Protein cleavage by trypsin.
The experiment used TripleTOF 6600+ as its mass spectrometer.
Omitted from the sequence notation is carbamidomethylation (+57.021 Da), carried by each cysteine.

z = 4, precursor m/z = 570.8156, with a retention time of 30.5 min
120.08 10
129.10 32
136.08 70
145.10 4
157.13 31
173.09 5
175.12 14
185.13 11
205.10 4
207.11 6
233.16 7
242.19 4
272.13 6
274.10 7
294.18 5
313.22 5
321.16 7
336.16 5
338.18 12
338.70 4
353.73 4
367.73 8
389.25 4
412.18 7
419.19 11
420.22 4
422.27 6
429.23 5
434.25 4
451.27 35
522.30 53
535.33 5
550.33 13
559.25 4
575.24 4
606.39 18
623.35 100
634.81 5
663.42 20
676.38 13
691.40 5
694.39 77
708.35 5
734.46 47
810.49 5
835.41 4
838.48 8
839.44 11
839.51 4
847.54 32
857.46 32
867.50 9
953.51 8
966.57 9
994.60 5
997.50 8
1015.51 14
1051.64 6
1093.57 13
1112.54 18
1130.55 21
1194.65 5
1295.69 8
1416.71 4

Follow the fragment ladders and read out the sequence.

The 4+ precursor ion, m/z 570.8156, has neutral mass 2279.233 Da.

y ions: C-terminus first, starting mass water plus a proton (19.018):
y1 175.12: +156.10 = R
y2 338.18: +163.06 = Y
y3 451.27: +113.09 = L/I
y4 522.30: +71.03 = A
y5 623.35: +101.05 = T
y6 694.39: +71.04 = A
y7 857.46: +163.07 = Y
y9 1015.51: +158.05 = a gap that could be A + S, or G + T
y10 1130.55: +115.04 = D
Subtracting the last y ion from MH+: 1149.69 = a gap (residues unknown)

From the N-terminus, the b series, with one proton (1.007) as its origin:
b2 185.13: +184.12 = a gap that could be A + L/I
b3 313.22: +128.09 = K
b ion 606.39: +293.17 = a gap that could be H + R
b ion 734.46: +128.07 = Q
b ion 847.54: +113.08 = L/I
b ion 994.60: +147.06 = F
b ion 1051.64: +57.04 = G

Across the two ladders, b 1051.64 to the complement of y 1130.55: 99.06 = V

What the steps support is (184.12 Da)K(293.17 Da)QLFGVD(158.05 Da)YATALYR; they leave the rest open. Each L may be isoleucine.

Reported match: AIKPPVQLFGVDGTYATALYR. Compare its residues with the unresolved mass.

184.12 Da is AI, whose residues add up to 184.121.
293.17 Da is PPV, whose residues add up to 293.174.
158.05 Da is GT, whose residues add up to 158.069.
The peptide's calculated mass is 2279.231 Da.

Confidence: secure, 99%
Marked peaks: 175.12 (y1), 338.18 (y2), 451.27 (y3), 522.30 (y4), 623.35 (y5), 694.39 (y6), 857.46 (y7), 429.23 (y7++), 1015.51 (y9), 1130.55 (y10), 185.13 (b2), 313.22 (b3), 606.39 (b6), 734.46 (b7), 367.73 (b7++), 847.54 (b8), 994.60 (b9), 1051.64 (b10), 321.16 (y2-NH3), 676.38 (y6-H2O), 338.70 (y6-H2O++), 839.44 (y7-H2O), 420.22 (y7-H2O++), 997.50 (y9-H2O), 1112.54 (y10-H2O), 634.81 (y12-H2O++), 708.35 (y13-H2O++), 157.13 (a2), 145.10 (AT-CO internal), 173.09 (AT internal), 205.10 (FG internal), 242.19 (IK internal), 272.13 (GVD internal), 274.10 (DGT internal), 294.18 (PPV internal), 419.19 (FGVD internal), 422.27 (KPPV internal), 535.33 (PPVQL internal), 120.08 (Imm-F), 136.08 (Imm-Y)